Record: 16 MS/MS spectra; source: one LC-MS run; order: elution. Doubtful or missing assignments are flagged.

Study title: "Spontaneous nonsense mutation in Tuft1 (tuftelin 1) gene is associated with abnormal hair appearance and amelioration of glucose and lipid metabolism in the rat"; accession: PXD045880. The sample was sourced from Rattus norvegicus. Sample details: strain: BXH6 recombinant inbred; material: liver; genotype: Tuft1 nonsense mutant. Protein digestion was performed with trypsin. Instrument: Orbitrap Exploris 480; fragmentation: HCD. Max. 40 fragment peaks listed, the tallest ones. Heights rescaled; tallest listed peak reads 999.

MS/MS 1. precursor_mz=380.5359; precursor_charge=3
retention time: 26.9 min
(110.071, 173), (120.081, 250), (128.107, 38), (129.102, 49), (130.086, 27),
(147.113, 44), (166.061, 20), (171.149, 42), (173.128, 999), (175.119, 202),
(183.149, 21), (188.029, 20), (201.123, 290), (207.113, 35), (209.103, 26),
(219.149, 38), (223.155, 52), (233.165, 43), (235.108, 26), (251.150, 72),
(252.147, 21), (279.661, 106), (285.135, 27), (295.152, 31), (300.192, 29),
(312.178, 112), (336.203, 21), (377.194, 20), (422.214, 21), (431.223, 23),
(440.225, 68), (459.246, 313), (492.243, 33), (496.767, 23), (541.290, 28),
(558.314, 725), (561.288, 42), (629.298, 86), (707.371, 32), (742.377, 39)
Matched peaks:
ion	m/z
y1 +R	175.119
y4 +TSE	492.243
y5 +H	629.298
y6 +L	742.377
y7++ +H	440.225
y8++ +L	496.767
y7-H2O++	431.223
a2	233.165
imm. H	110.071
imm. F	120.081
Interpretation: FLHLHTSER
Match probability: 0.99
Monoisotopic mass: 1138.5883 Da
Error: -2.2 ppm
From protein: Autophagy related 2A (Atg2a, A0A8I6A310)
Neutral mass: 1138.586 Da

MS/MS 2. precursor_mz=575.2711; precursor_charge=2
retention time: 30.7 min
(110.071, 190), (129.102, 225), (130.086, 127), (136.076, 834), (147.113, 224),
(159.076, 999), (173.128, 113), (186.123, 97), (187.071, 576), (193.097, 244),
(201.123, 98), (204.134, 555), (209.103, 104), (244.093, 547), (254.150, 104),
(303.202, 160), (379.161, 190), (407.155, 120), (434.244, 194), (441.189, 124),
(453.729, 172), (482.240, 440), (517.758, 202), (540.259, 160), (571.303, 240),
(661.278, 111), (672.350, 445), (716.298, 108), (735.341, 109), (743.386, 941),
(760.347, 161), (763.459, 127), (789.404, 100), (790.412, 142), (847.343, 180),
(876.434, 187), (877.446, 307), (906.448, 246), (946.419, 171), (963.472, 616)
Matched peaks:
ion	m/z
y1 +K	147.113
y2 +G	204.134
y3 +V	303.202
y4 +M	434.244
y5 +H	571.303
y6 +T	672.350
y7 +A	743.386
y8 +Y	906.448
y8++	453.729
y9 +G	963.472
y9++	482.240
y10++ +A	517.758
b2 +DA	187.071
b3 +G	244.093
b4 +Y	407.155
b7 +ATH	716.298
b8 +M	847.343
y1-H2O	129.102
y1-NH3	130.086
y2-H2O	186.123
a2	159.076
a4	379.161
int ATHM	441.189
imm. H	110.071
imm. Y	136.076
Interpretation: DAGYATHMVGK
Match probability: 0.99
Monoisotopic mass: 1148.5284 Da
Error: -0.7 ppm
From protein: Arylsulfatase B (Arsb, P50430)
Neutral mass: 1148.528 Da

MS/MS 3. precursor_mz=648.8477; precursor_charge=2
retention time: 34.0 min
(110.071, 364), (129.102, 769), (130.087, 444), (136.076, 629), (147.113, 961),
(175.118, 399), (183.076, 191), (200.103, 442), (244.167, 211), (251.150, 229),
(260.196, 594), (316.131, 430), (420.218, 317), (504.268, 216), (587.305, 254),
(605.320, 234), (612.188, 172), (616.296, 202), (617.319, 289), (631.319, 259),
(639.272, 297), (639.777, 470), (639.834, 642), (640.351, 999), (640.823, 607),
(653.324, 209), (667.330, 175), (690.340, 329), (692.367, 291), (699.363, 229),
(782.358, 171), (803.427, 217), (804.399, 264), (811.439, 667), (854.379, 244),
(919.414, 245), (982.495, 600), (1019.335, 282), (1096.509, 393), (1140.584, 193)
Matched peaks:
ion	m/z
y1 +R	175.118
y5	692.367
y9	1140.584
b5	605.320
b5-H2O	587.305
prec-H2O++	639.834
imm. H	110.071
Interpretation: RPHVDEFLQR
Match probability: 0.70
Alternatives: HLRSESQRQR, 0.05
More than one sequence is compatible with the scan.
Neutral mass: 1295.681 Da

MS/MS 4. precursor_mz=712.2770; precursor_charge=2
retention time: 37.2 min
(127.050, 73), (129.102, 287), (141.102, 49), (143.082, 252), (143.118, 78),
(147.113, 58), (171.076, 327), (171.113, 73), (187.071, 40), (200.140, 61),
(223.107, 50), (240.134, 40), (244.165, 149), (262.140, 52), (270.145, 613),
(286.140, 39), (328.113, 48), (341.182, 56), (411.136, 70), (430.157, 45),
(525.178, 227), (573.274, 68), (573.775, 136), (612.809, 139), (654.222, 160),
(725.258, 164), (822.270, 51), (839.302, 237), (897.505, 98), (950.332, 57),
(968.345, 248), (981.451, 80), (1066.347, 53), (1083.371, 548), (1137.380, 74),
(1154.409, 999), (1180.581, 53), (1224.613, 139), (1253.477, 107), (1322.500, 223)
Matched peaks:
ion	m/z
y1 +K	147.113
y3 +DC[Methylthio]	411.136
y4 +N	525.178
y7 +YIC[Methylthio]	950.332
y1-H2O	129.102
Interpretation: KMDVYIC[Methylthio]NDC[Methylthio]K
Match probability: 0.75
Alternatives: KMDVYIC[Methylthio]NC[Methylthio]DK, 0.05
These differ by one swap of neighbours.
Neutral mass: 1422.539 Da

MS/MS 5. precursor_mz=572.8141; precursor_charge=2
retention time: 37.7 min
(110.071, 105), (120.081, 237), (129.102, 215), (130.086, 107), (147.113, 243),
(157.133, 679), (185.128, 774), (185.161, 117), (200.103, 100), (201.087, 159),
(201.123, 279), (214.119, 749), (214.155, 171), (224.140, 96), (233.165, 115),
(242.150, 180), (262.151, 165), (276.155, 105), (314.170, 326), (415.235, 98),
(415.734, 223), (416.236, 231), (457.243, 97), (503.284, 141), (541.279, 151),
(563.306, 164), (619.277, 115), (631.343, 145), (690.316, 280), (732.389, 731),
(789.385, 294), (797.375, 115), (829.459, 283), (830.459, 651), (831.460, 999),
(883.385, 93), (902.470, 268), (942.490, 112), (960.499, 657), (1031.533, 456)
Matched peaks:
ion	m/z
y1 +K	147.113
y2 +E	276.155
y4 +NI	503.284
y5 +Q	631.343
y6 +T	732.389
y7 +V	831.460
y7++	416.236
y8 +E	960.499
y9 +A	1031.533
b2 +LA	185.128
b3 +E	314.170
y1-H2O	129.102
y1-NH3	130.086
y8-H2O	942.490
a2	157.133
int AE	201.087
int VT	201.123
int TQNI	457.243
Interpretation: LAEVTQNIEK
Match probability: 0.99
Monoisotopic mass: 1143.6136 Da
Error: +0.1 ppm
From protein: Formin-binding protein 1 (Fnbp1, Q8R511)
Neutral mass: 1143.614 Da

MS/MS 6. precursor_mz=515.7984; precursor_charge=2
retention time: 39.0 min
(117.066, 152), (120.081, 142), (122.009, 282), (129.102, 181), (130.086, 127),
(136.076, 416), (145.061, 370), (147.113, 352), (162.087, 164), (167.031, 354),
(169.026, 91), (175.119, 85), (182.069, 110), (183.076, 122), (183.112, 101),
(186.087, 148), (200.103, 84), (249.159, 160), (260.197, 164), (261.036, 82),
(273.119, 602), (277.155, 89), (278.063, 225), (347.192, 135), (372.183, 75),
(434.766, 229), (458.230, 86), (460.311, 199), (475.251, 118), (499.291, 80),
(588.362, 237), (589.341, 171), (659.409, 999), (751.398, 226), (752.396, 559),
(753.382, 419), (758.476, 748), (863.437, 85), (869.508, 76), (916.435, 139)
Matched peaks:
ion	m/z
y1 +K	147.113
y2 +L	260.197
y4 +SI	460.311
y6 +AQ	659.409
y7 +V	758.476
b2 +SG	145.061
b3 +Q	273.119
y1-H2O	129.102
y1-NH3	130.086
y8-NH3	869.508
y8-H2O++	434.766
b8-H2O	753.382
a2	117.066
int GQ	186.087
int AQ	200.103
Interpretation: SGQVAQSILK
Match probability: 0.99
Monoisotopic mass: 1029.5819 Da
Error: +0.4 ppm
From protein: Poly (ADP-ribose) polymerase family, member 9 (Parp9, A0A8I6AD67)
Neutral mass: 1029.582 Da

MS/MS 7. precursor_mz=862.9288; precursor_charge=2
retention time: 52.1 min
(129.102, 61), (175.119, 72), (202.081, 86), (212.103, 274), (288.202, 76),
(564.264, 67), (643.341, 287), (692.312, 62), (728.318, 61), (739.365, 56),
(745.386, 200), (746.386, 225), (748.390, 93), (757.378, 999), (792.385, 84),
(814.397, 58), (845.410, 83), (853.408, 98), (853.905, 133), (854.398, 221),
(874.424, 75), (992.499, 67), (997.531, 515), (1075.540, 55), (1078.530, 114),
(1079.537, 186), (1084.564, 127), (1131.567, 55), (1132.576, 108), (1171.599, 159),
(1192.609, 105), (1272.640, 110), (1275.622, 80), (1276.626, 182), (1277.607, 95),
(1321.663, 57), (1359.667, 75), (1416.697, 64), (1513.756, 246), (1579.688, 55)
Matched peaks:
ion	m/z
y1 +R	175.119
y2 +I	288.202
y5 +PEE	643.341
y9	997.531
y10 +S	1084.564
y11 +S	1171.599
y12 +T	1272.640
y13 +S	1359.667
y14 +G	1416.697
y15 +P	1513.756
y15++	757.378
y16++ +N	814.397
b2 +PN	212.103
b8	728.318
Interpretation: PNPGSTSSPGSIPEEIR
Match probability: 0.99
Monoisotopic mass: 1723.8377 Da
Error: +3.1 ppm
From protein: Src kinase-associated phosphoprotein 2 (Skap2, Q920G0)
Neutral mass: 1723.843 Da

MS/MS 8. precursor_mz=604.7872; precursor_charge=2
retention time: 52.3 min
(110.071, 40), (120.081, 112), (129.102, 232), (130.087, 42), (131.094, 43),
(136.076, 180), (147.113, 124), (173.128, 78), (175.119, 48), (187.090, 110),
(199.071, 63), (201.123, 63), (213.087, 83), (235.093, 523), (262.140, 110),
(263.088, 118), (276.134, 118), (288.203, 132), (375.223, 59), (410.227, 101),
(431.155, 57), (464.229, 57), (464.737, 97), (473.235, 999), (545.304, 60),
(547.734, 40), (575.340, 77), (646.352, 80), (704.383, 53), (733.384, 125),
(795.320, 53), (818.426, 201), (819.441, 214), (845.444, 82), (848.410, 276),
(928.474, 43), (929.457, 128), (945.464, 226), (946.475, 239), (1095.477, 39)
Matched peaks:
ion	m/z
y1 +K	147.113
y2 +D	262.140
y3 +I	375.223
y5 +SL	575.340
y6 +E	704.383
y7 +N	818.426
b2 +C[Methylthio]L	263.088
y1-H2O	129.102
y1-NH3	130.087
y8-H2O	928.474
y8-NH3	929.457
y8-H2O++	464.737
a2	235.093
Interpretation: C[Methylthio]LQNESLIDK
Match probability: 0.99
Monoisotopic mass: 1207.5577 Da
Error: +1.8 ppm
Neutral mass: 1207.560 Da

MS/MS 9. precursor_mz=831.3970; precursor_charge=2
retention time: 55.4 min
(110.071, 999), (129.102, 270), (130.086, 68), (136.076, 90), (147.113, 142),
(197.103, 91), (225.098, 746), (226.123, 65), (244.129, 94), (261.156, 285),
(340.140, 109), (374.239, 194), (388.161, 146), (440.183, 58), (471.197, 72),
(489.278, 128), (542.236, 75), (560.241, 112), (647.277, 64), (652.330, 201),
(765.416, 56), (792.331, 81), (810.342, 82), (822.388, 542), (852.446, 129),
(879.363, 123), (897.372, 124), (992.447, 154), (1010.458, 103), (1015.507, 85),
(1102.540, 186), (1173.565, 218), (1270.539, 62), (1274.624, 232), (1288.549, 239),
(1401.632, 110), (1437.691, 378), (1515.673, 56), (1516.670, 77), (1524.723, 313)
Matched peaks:
ion	m/z
y1 +K	147.113
y2 +N	261.156
y3 +L	374.239
y5 +YD	652.330
y6 +I	765.416
y7 +S	852.446
y8 +Y	1015.507
y9 +S	1102.540
y11 +TA	1274.624
y12 +Y	1437.691
y13 +S	1524.723
b2 +HS	225.098
b3 +Y	388.161
b5 +TA	560.241
b6 +S	647.277
b7 +Y	810.342
b8 +S	897.372
b9 +I	1010.458
b11 +YD	1288.549
b12 +L	1401.632
b13 +N	1515.673
y1-H2O	129.102
y1-NH3	130.086
y2-NH3	244.129
b4-H2O	471.197
b5-H2O	542.236
b7-H2O	792.331
b8-H2O	879.363
b8-H2O++	440.183
b9-H2O	992.447
b11-H2O	1270.539
a2	197.103
prec-H2O++	822.388
imm. H	110.071
imm. Y	136.076
b13 isotope	1516.670
Interpretation: HSYTASYSIYDLNK
Match probability: 0.99
Monoisotopic mass: 1660.7733 Da
Error: +3.7 ppm
From protein: Dipeptidyl peptidase 4 (Dpp4, P14740)
Neutral mass: 1660.779 Da

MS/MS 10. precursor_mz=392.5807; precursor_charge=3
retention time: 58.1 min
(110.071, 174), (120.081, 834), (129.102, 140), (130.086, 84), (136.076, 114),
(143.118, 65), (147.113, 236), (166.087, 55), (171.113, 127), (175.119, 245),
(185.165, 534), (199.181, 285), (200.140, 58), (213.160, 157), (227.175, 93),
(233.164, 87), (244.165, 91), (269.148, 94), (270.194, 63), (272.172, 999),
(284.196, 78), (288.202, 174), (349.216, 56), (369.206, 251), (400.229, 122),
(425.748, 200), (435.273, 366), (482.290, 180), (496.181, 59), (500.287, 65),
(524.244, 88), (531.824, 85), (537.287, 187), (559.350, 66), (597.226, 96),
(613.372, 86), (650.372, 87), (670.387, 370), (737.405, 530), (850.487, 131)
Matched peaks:
ion	m/z
y1 +R	175.119
y2 +P	272.172
y3 +Q	400.229
y4 +H	537.287
y4++	269.148
y5 +L	650.372
y6 +S	737.405
y6++	369.206
y7 +I	850.487
y7++	425.748
y8++ +L	482.290
y9++ +V	531.824
b2 +LV	213.160
a2	185.165
int LI-CO	199.181
int LI	227.175
imm. H	110.071
Interpretation: LVLISLHQPR
Match probability: 0.99
Monoisotopic mass: 1174.7186 Da
Error: +1.4 ppm
From protein: ATP-binding cassette sub-family G member 8 (Abcg8, P58428)
Neutral mass: 1174.720 Da

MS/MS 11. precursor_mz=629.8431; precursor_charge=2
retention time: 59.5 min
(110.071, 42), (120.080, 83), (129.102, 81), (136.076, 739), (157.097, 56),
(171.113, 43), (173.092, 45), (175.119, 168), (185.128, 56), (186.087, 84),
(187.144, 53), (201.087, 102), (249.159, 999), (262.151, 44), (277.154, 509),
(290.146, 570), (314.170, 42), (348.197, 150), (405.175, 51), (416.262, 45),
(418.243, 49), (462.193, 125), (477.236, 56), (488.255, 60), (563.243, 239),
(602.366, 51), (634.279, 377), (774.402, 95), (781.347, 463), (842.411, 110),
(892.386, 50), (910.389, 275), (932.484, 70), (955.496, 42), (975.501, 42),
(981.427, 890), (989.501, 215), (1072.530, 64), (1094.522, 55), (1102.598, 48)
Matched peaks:
ion	m/z
y1 +R	175.119
y2 +S	262.151
y4 +GV	418.243
y6 +AL	602.366
y8 +GD	774.402
y10 +GT	932.484
y11 +G	989.501
y12 +L	1102.598
b2 +GV	157.097
a2	129.102
Interpretation: GVLGGTGDALGVSR
Match probability: 0.90
Monoisotopic mass: 1257.6677 Da
Error: +3.1 ppm
From protein: Peroxisomal ATPase PEX6 (Pex6, P54777)
Neutral mass: 1257.672 Da

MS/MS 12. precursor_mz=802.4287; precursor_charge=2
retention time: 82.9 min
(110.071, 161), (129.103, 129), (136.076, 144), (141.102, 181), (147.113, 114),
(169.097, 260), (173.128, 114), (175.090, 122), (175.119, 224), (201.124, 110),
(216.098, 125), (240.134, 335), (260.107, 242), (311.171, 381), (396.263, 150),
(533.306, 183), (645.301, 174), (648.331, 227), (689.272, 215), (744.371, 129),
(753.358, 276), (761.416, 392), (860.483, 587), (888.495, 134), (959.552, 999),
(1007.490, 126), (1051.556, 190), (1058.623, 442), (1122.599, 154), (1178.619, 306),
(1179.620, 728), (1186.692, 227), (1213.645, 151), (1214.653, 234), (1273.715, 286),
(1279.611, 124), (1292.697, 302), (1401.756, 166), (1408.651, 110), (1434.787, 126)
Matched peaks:
ion	m/z
y1 +R	175.119
y5	533.306
y6 +D	648.331
y7 +I	761.416
y8 +V	860.483
y9 +V	959.552
y10 +V	1058.623
y11 +Q	1186.692
y12 +S	1273.715
y14 +GA	1401.756
b3 +AMG	260.107
b7	645.301
b8 +V	744.371
a2	175.090
int LS-CO	173.128
int LS	201.124
int SQ	216.098
Interpretation: AMGASQVVVIDLSASR
Match probability: 0.99
Monoisotopic mass: 1602.8399 Da
Error: +1.8 ppm
From protein: Sorbitol dehydrogenase (Sord, P27867)
Neutral mass: 1602.843 Da

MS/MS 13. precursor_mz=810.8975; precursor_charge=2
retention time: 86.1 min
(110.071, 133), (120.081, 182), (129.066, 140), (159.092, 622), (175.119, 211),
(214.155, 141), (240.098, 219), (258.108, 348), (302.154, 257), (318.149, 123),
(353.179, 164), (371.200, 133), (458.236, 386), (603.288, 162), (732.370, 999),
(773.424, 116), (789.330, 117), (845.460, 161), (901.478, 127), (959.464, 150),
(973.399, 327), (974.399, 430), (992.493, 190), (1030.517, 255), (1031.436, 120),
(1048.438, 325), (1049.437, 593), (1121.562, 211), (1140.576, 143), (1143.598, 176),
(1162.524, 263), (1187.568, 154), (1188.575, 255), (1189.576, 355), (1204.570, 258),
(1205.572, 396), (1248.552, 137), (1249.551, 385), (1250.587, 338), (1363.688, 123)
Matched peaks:
ion	m/z
y1 +R	175.119
y6	773.424
y7 +Q	901.478
y8 +E	1030.517
y9 +L	1143.598
Interpretation: LC[Methylthio]SQLEQLELENR
Match probability: 0.90
Monoisotopic mass: 1619.7647 Da
Error: +9.7 ppm
From protein: GRIP1-associated protein 1 (Gripap1, Q9JHZ4)
Neutral mass: 1619.780 Da

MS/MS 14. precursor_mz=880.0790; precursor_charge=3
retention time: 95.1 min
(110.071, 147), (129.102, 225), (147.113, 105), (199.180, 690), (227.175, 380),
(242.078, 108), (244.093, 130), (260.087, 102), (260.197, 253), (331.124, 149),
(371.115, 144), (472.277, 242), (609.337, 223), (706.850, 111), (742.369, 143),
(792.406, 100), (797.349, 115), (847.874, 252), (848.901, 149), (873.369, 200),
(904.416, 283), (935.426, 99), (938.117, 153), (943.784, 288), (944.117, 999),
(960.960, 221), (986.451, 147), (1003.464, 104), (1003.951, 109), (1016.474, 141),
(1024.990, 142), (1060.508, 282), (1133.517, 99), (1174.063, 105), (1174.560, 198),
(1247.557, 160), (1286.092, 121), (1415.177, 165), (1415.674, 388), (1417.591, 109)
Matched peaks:
ion	m/z
y11	1174.560
y15++	797.349
y16++ +T	847.874
y17++ +L	904.416
y18++ +L	960.960
y19++ +Q	1024.990
y20++ +A	1060.508
y19-NH3++	1016.474
b13-H2O	1247.557
a2	129.102
imm. H	110.071
Interpretation: GVGSSMAQLLTC[Methylthio]AAQGNEHYTGVAAR
Match probability: 0.90
Monoisotopic mass: 2637.2098 Da
Error: +2.0 ppm
Neutral mass: 2637.215 Da

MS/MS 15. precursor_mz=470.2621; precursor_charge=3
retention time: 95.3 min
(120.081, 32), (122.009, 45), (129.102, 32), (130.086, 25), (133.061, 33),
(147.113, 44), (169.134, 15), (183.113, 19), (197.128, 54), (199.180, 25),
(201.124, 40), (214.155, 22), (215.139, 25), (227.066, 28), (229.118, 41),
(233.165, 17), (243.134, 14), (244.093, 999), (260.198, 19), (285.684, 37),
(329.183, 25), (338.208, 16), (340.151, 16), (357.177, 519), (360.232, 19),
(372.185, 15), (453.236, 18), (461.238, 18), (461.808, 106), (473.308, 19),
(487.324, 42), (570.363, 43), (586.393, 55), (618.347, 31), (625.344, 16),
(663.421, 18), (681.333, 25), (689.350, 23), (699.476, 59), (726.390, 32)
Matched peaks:
ion	m/z
y5	625.344
y6 +T	726.390
b2 +EV	229.118
a2	201.124
Interpretation: EVLDILTAELHR
Match probability: 0.90
Monoisotopic mass: 1407.7722 Da
Error: -5.5 ppm
From protein: 2-Hydroxyacid oxidase 2 (Hao2, Q07523)
Neutral mass: 1407.764 Da

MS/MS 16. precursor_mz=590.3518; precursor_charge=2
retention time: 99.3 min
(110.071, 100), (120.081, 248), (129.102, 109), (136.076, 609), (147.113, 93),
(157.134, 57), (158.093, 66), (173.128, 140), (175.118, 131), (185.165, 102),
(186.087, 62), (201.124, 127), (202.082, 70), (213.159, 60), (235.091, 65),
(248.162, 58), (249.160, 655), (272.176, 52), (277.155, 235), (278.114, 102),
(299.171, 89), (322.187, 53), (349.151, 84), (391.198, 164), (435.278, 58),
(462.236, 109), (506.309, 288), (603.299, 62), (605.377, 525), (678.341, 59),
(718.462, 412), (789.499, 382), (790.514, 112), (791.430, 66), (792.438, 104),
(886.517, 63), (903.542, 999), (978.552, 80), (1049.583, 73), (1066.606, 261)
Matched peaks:
ion	m/z
y1 +R	175.118
y4 +AFI	506.309
y5 +V	605.377
y6 +L	718.462
y7 +A	789.499
y8 +N	903.542
y9 +Y	1066.606
b2 +IY	277.155
b3 +N	391.198
b4 +A	462.236
y1-NH3	158.093
y8-NH3	886.517
y9-NH3	1049.583
a2	249.160
int LV-CO	185.165
int NA	186.087
int LV	213.159
int YN	278.114
int NAL	299.171
int YNA	349.151
imm. F	120.081
imm. Y	136.076
Interpretation: IYNALVAFIR
Match probability: 0.99
Monoisotopic mass: 1178.6812 Da
Error: +6.7 ppm
From protein: Threonine--tRNA ligase, mitochondrial (Tars2, Q68FW7)
Neutral mass: 1178.689 Da